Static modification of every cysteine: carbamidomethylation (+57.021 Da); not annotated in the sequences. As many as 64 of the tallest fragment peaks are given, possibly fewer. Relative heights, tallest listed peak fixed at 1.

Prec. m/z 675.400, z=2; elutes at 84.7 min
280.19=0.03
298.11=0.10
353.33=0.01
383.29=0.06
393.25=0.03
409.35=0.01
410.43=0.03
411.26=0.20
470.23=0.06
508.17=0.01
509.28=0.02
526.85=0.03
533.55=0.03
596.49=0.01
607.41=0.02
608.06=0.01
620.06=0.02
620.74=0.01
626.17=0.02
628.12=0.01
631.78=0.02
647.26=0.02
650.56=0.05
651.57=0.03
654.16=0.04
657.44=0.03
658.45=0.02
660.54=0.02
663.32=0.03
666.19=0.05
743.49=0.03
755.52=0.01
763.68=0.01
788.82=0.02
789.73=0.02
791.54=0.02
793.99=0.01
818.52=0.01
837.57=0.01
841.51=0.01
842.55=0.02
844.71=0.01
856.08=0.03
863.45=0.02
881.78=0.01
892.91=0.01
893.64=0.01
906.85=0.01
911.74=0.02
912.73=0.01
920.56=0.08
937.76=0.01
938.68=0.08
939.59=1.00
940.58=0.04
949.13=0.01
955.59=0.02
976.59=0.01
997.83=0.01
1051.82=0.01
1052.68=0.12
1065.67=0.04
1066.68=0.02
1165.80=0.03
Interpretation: SPILPVAYVGPTK[+8.0142]
Estimated probability: 99%
Modified residues: a heavy SILAC label on K13
Calculated mass: 1348.7846 Da
Bond coverage: 5 of 12
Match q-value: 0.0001
Protein match: 1-acyl-sn-glycerol-3-phosphate acyltransferase (plsC, A0A0H3K8S4)
Position in protein: 136-148
Organism: Staphylococcus aureus
Neutral mass: 1348.785 Da
Annotated peaks: 410.43 [y4], 743.49 [y7], 939.59 [y9], 470.23 [y9++], 1052.68 [y10], 526.85 [y10++], 1165.80 [y11], 298.11 [b3], 411.26 [b4], 940.58 [b9], 280.19 [b3-H2O], 383.29 [a4], 650.56 [a7]

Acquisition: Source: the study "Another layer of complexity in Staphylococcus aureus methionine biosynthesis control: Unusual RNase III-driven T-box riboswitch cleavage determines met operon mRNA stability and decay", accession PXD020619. The biological material was derived from Staphylococcus aureus subsp. aureus str. Newman. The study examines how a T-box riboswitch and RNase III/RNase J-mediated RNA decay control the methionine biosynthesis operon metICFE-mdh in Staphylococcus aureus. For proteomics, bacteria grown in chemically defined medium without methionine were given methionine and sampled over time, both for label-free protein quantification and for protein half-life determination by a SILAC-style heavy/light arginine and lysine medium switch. Peptides were generated by digestion with trypsin. Fragmentation was done with CID. Fragments were measured at unit resolution, so match them within 0.5 m/z.